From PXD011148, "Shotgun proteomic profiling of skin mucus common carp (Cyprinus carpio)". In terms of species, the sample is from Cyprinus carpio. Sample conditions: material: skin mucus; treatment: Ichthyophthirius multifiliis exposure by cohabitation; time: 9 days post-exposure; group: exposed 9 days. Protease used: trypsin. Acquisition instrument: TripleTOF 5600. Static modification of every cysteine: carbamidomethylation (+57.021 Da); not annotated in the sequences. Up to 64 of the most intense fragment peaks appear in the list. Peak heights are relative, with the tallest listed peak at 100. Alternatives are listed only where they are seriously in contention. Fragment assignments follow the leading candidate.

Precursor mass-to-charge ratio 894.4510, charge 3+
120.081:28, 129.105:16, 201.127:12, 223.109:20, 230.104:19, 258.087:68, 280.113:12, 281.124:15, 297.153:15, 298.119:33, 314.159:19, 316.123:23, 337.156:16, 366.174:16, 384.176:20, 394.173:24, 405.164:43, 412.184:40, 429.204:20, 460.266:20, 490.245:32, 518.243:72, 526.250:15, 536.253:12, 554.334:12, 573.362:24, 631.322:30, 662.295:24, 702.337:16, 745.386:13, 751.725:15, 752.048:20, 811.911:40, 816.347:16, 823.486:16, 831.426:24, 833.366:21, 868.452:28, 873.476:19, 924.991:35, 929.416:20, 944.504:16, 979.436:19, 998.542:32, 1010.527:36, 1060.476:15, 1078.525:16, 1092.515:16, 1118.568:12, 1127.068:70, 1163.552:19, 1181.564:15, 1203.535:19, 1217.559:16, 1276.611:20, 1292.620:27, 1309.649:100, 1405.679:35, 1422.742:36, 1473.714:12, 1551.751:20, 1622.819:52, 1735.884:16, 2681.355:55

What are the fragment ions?
y5: 573.362
y8: 873.476
y9: 1010.527
y12: 1309.649
y13: 1422.742
y14: 1551.751
y15: 1622.819
y15++: 811.911
y16: 1735.884
y16++: 868.452
y17++: 924.991
y18++: 998.542
y19++: 1078.525
y20++: 1127.068
b5: 429.204
b8: 833.366
y12-NH3: 1292.620
y20-NH3++: 1118.568
b4-H2O: 297.153
b5-NH3: 412.184
b8-NH3: 816.347
b9-NH3: 929.416
internal GGSN: 316.123
internal PCFI: 518.243
immonium F: 120.081

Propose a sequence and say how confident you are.
- IGGSNPCFIIAEIGQNHQGDIEIAK - very high

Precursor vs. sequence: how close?
Expected m/z 894.4499; deviation +1.2 ppm.

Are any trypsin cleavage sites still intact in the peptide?
Missed sites: 0.

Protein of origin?
N-acetylneuraminate-9-phosphate synthase (LOC109090659, A0A9Q9WE69), residues 13 to 37 (not unique: other genes encoding it, 11).